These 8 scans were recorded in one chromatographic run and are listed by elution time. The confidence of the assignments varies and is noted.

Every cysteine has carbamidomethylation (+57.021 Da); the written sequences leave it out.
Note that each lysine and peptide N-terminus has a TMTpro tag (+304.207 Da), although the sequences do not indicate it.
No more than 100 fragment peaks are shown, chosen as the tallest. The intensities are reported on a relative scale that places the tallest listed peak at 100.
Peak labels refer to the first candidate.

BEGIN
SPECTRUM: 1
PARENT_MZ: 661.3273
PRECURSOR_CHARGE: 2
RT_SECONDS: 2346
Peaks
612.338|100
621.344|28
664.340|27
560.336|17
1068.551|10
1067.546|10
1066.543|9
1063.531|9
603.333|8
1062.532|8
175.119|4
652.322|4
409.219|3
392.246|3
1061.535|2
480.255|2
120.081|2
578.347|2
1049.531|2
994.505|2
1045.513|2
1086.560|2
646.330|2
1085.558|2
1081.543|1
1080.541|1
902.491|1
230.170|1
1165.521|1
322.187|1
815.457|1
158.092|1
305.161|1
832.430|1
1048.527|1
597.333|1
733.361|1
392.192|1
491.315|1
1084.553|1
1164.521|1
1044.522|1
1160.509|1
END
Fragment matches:
mz,ion
120.081,immonium F
158.092,y1-NH3
175.119,y1
305.161,y2-NH3
322.187,y2
392.192,y3-NH3
392.246,b1
409.219,y3
480.255,y4
491.315,b2
560.336,b3-H3PO4
612.338,precursor-H3PO4²⁺
646.330,y6-H2O
652.322,precursor-H2O²⁺
664.340,y6
733.361,y7-H3PO4
815.457,b6-H3PO4
832.430,y8-H3PO4
902.491,b7-H3PO4
Proposed peptides:
1. SVS[+79.9663]PSASFR, very high, 98%
Elemental formula: C48[13C]7H90N13[15N]2O20P
Precursor error: +0.1 ppm
Specificity: one end was not made by the enzyme

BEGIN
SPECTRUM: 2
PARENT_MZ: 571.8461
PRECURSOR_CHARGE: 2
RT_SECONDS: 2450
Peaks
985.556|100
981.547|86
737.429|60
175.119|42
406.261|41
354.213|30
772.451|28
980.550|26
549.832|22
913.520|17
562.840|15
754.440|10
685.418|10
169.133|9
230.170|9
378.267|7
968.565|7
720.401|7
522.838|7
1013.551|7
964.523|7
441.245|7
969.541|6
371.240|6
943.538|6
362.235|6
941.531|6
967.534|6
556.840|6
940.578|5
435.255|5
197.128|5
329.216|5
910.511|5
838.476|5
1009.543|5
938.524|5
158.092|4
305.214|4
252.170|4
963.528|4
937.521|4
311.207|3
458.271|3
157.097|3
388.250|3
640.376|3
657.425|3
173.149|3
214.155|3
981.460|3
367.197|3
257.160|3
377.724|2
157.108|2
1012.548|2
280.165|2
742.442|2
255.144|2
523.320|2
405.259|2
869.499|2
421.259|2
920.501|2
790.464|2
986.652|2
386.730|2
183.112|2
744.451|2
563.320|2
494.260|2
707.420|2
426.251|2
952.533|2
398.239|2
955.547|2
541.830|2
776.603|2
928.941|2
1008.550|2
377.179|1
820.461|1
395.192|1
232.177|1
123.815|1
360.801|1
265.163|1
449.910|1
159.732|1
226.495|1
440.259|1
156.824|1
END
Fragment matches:
mz,ion
157.108,y1-H2O
158.092,y1-NH3
175.119,y1
257.160,y2-NH3
280.165,internal PS[-18.0106]I
305.214,tag ion
354.213,y3-NH3
367.197,internal PS[-18.0106]IS
371.240,y3
378.267,a1
406.261,b1
440.259,y4-H2O
441.245,y4-NH3
458.271,y4
562.840,precursor-H2O²⁺
563.320,internal PS[-18.0106]ISPV
640.376,y6
657.425,a4
685.418,b4
720.401,y7-NH3
737.429,y7
744.451,a5
754.440,b5-H2O
772.451,b5
869.499,b6
940.578,a7
968.565,b7
Proposed peptides:
1. TPS[-18.0106]ISPVR, high, 85%
Elemental formula: C45[13C]7H88N12[15N]2O14
Precursor error: -0.3 ppm

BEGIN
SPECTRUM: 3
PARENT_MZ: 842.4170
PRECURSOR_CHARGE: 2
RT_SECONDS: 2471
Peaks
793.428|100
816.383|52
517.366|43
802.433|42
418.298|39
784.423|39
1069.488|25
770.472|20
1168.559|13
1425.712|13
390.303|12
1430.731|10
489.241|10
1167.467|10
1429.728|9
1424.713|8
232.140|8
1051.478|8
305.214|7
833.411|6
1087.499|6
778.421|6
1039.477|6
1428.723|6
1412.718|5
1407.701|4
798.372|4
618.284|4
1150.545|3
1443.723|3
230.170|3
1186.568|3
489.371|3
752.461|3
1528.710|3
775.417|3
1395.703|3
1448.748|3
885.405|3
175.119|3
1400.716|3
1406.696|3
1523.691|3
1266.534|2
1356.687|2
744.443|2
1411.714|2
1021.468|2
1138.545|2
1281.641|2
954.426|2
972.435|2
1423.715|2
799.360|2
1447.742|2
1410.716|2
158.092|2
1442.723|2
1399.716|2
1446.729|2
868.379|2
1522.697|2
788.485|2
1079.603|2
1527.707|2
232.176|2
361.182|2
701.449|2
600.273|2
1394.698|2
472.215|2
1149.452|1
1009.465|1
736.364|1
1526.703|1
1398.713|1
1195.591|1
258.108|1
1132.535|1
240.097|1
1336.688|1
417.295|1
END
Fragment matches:
mz,ion
158.092,y1-NH3
175.119,y1
232.140,y2
240.097,internal EQ-H2O
258.108,internal EQ
305.214,tag ion
361.182,y3
390.303,a1
418.298,b1
472.215,y4-NH3
489.241,y4
489.371,a2
517.366,b2
600.273,y5-H2O
618.284,y5
701.449,b4
770.472,b5-H3PO4
793.428,precursor-H3PO4²⁺
798.372,y7-H2O
799.360,y7-NH3
816.383,y7
833.411,precursor-H2O²⁺
885.405,y8-H3PO4
972.435,y9-H3PO4
1069.488,y10-H3PO4
1149.452,y10-H2O
1167.467,y10
1168.559,y11-H3PO4
1195.591,b8
1266.534,y11
Proposed peptides:
1. IVPSS[+79.9663]PTEQEGR, very high, 99%
Elemental formula: C62[13C]7H116N17[15N]2O27P
Precursor error: -0.4 ppm
Specificity: one end was not made by the enzyme

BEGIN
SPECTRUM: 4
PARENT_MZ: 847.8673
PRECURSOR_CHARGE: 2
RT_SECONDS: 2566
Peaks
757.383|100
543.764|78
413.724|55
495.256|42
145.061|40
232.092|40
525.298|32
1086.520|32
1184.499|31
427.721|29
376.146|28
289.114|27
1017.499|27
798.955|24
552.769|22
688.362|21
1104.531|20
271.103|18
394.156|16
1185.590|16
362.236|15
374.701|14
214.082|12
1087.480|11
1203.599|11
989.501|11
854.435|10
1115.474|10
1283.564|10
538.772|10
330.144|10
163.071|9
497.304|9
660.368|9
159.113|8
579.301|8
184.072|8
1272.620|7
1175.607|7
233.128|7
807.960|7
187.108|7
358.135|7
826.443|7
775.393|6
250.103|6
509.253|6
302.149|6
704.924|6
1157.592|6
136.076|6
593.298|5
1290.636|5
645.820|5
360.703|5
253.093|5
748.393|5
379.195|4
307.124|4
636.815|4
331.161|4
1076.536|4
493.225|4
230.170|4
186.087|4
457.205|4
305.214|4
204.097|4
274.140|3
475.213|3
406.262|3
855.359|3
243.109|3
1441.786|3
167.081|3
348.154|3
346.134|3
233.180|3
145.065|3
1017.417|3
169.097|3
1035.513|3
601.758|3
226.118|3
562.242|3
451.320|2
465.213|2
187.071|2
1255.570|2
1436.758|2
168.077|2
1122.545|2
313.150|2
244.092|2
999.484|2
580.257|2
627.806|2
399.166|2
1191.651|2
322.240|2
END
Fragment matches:
mz,ion
136.076,immonium Y
145.061,y2-H2O
159.113,internal SV-CO
163.071,y2
169.097,internal SV-H2O
187.108,internal SV
232.092,y3-H2O
250.103,y3
274.140,internal SVS
289.114,y4-H2O
305.214,tag ion
307.124,y4
330.144,internal PYS-H2O
331.161,internal SVSG
348.154,internal PYS
362.236,b1
376.146,y5-H2O
394.156,y5
475.213,y6-H2O
493.225,y6
497.304,a2
525.298,b2
562.242,y7-H2O
580.257,y7
660.368,a3
688.362,b3
757.383,b4-H3PO4
854.435,b5-H3PO4
855.359,b4
1017.499,b6-H3PO4
1087.480,a6
1104.531,b7-H3PO4
1115.474,b6
1184.499,b7-H2O
1203.599,b8-H3PO4
1283.564,b8-H2O
1290.636,b9-H3PO4
Proposed peptides:
1. GYYS[+79.9663]PYSVSGSGS, very high, 99%
Elemental formula: C66[13C]7H105N14[15N]2O28P
Precursor error: +0.2 ppm
Specificity: one end was not made by the enzyme

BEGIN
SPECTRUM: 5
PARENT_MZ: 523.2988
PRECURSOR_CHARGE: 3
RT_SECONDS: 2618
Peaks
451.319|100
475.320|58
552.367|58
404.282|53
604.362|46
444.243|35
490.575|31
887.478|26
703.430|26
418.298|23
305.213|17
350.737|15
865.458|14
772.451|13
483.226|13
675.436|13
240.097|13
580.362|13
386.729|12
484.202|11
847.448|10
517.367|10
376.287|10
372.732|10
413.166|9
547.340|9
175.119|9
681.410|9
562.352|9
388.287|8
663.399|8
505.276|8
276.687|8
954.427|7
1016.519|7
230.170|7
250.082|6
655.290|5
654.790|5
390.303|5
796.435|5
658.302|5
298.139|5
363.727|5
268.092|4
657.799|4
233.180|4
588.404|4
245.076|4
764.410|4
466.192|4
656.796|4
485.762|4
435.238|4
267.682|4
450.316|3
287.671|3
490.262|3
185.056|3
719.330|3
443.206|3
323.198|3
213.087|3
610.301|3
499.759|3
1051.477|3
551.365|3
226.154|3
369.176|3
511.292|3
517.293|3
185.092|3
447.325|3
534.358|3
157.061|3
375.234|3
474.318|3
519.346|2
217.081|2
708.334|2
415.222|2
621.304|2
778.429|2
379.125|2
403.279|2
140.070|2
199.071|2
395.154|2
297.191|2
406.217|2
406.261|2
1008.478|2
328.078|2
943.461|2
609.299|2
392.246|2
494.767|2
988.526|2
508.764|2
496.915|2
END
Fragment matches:
mz,ion
157.061,internal SD[-18.0106]-CO
185.056,internal SD[-18.0106]
217.081,internal DE-CO
245.076,internal DE
267.682,y2-H2O²⁺
276.687,y2²⁺
298.139,internal LSD[-18.0106]
305.213,tag ion
369.176,internal ALSD[-18.0106]
376.287,a1
404.282,b1
413.166,internal LSD[-18.0106]D
447.325,a2
451.319,y1
475.320,b2
517.293,precursor-H2O³⁺
534.358,y2-H2O
552.367,y2
588.404,b3
663.399,y3-H2O
675.436,b4
681.410,y3
772.451,b5
778.429,y4-H2O
796.435,y4
887.478,b6
988.526,a7
1016.519,b7
Proposed peptides:
1. VALSD[-18.0106]DETK, low, 55%
2. VALS[-18.0106]DDETK, very low, 35%

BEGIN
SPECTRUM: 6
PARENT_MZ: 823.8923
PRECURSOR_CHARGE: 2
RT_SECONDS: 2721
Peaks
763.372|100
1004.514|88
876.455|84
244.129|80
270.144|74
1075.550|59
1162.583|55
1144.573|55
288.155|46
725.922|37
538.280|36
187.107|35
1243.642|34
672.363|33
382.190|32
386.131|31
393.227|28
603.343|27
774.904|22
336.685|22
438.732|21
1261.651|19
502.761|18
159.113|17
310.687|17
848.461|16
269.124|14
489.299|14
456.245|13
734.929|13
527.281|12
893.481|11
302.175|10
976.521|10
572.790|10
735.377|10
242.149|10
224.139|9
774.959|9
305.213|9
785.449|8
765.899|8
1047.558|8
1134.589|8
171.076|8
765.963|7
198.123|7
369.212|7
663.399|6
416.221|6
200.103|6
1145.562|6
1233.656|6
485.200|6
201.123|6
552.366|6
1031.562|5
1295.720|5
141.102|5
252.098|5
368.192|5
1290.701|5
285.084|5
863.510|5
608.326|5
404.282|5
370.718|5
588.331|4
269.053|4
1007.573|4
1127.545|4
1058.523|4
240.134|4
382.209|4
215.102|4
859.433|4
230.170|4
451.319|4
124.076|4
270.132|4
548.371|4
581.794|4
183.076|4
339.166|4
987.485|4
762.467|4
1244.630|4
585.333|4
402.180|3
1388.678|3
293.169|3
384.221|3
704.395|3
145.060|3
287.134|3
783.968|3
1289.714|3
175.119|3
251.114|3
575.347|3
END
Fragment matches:
mz,ion
187.107,y2-H3PO4
200.103,internal QA
201.123,internal VT
242.149,internal LQ
269.053,internal TS[+79.9663]
269.124,internal QAS-H2O
285.084,y2
287.134,internal QAS
288.155,y3-H3PO4
305.213,tag ion
386.131,y3
402.180,internal CLQ
485.200,y4
489.299,b2
575.347,a3
585.333,b3-H2O
603.343,b3
735.377,a4
763.372,b4
774.904,precursor-H3PO4²⁺
848.461,a5
859.433,b5-NH3
876.455,b5
976.521,a6
987.485,b6-NH3
1004.514,b6
1047.558,a7
1058.523,b7-NH3
1075.550,b7
1134.589,a8
1144.573,b8-H2O
1145.562,b8-NH3
1162.583,b8
1233.656,a9
1243.642,b9-H2O
1244.630,b9-NH3
1261.651,b9
Proposed peptides:
1. PSNCLQASVTS[+79.9663]V, very high, 98%
Elemental formula: C59[13C]7H113N16[15N]2O26PS
Precursor error: -0.4 ppm

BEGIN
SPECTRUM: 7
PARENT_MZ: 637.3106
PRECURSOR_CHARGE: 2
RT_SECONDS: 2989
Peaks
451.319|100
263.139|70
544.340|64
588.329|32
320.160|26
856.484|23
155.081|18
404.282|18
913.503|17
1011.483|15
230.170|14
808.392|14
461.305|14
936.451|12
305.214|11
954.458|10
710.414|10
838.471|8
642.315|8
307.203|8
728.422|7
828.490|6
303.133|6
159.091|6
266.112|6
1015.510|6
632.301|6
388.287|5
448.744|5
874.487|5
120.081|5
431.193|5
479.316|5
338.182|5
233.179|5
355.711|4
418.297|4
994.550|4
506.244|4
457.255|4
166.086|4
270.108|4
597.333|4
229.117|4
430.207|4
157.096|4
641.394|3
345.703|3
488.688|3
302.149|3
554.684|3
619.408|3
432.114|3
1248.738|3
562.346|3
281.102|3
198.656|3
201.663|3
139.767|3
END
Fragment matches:
mz,ion
120.081,immonium F
155.081,internal GP
166.086,y1
263.139,y2
302.149,y3-H2O
305.214,tag ion
320.160,y3
404.282,b1
430.207,y4-H2O
431.193,y4-NH3
461.305,b2
544.340,b3-H3PO4
632.301,y6
641.394,b4-H3PO4
642.315,b3
728.422,b5-H3PO4
808.392,b5-H2O
856.484,b6-H3PO4
913.503,b7-H3PO4
936.451,b6-H2O
954.458,b6
1011.483,b7
Proposed peptides:
1. VGT[+79.9663]PSQGPF, very high, 99%
Elemental formula: C48[13C]7H86N11[15N]2O19P
Precursor error: -0.8 ppm
Specificity: one end was not made by the enzyme

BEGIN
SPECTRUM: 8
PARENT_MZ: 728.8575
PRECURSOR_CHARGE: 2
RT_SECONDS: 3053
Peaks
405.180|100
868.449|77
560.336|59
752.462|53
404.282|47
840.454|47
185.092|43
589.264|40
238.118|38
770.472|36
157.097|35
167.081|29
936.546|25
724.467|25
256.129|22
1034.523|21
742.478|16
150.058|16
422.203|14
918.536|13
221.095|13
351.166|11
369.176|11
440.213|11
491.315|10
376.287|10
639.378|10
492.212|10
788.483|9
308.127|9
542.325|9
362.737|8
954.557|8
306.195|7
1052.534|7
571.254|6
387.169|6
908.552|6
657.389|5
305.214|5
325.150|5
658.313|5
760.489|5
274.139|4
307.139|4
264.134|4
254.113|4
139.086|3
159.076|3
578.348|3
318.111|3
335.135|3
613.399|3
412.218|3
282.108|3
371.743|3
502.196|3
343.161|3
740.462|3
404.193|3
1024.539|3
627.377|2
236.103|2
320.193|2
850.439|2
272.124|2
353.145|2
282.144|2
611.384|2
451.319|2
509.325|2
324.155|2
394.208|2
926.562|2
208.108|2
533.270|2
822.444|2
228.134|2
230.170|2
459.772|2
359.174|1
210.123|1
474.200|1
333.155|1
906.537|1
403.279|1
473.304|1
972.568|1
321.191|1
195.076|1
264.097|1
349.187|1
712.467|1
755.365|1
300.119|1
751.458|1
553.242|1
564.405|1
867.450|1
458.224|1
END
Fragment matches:
mz,ion
150.058,y1
157.097,internal PS-CO
159.076,internal SA
167.081,internal PS-H2O
185.092,internal PS
221.095,y2
238.118,internal PSA-H2O
254.113,internal SPS-H2O
256.129,internal PSA
264.134,internal PSP-H2O
272.124,internal SPS
282.144,internal PSP
305.214,tag ion
308.127,y3
343.161,internal SPSA
369.176,internal PSPS
376.287,a1
387.169,y4-H2O
404.282,b1
405.180,y4
440.213,internal PSPSA
473.304,b2-H2O
474.200,y5-H2O
491.315,b2
492.212,y5
560.336,b3-H3PO4
571.254,y6-H2O
589.264,y6
657.389,b4-H3PO4
658.313,b3
755.365,b4
770.472,b5-H3PO4
840.454,a5
850.439,b5-H2O
868.449,b5
954.557,b7-H3PO4
1024.539,a7
1034.523,b7-H2O
1052.534,b7
Proposed peptides:
1. VSS[+79.9663]PLPSPSAM, very high, 99%
Elemental formula: C54[13C]7H103N12[15N]2O22PS
Precursor error: -0.1 ppm
Specificity: one end was not made by the enzyme

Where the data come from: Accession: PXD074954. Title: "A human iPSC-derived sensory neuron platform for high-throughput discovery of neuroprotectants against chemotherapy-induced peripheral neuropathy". The origin of the sample is Homo sapiens. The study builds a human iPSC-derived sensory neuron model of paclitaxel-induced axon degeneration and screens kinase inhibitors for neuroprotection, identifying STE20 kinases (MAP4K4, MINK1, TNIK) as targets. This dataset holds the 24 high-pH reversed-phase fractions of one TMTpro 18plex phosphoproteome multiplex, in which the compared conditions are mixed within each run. SDS lysis, reduction/alkylation, methanol/chloroform precipitation, Lys-C/trypsin digestion, Fe-NTA phosphopeptide enrichment, TMTpro 18plex labelling, high-pH reversed-phase fractionation into 24 fractions, LC-MS/MS on Orbitrap Ascend. Conditions of this sample: run type: fraction series; extract: Fe-NTA phosphopeptide enrichment; fraction: 14. Proteolysis was carried out with trypsin. Setup: Orbitrap Ascend, HCD.